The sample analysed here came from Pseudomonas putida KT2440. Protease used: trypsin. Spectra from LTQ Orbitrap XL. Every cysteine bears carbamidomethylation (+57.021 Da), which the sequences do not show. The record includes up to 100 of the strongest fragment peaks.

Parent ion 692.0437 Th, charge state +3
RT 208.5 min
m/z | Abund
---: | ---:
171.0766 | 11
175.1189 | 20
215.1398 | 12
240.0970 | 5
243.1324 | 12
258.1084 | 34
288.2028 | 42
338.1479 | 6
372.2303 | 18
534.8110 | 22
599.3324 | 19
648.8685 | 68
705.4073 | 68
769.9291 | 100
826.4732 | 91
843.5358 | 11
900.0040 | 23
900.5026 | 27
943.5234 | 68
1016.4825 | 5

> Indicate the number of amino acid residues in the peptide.
Residue count: 18.

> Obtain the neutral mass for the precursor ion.
That works out to 2073.109 Da: (m/z − 1.00728) × 3.

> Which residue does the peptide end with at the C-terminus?
R = arginine.

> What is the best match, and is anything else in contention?
#1 STSFLEIVELPDGRIELR 99%

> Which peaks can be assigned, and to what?
171.0766 is b2-H2O, 175.1189 is y1, 215.1398 is internal LE-CO, 243.1324 is internal LE, 258.1084 is b3-H2O, 288.2028 is y2, 372.2303 is y6++, 534.8110 is y9++, 599.3324 is y10++, 648.8685 is y11++, 705.4073 is y12++, 769.9291 is y13++, 826.4732 is y14++, 900.0040 is y15++, 900.5026 is y15++ iso1, 943.5234 is y16++

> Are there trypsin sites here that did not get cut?
Cleavage was missed after R14, for a total of 1.

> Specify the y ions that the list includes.
y1, y2, y6, y9, y10, y11, y12, y13, y14, y15 and y16.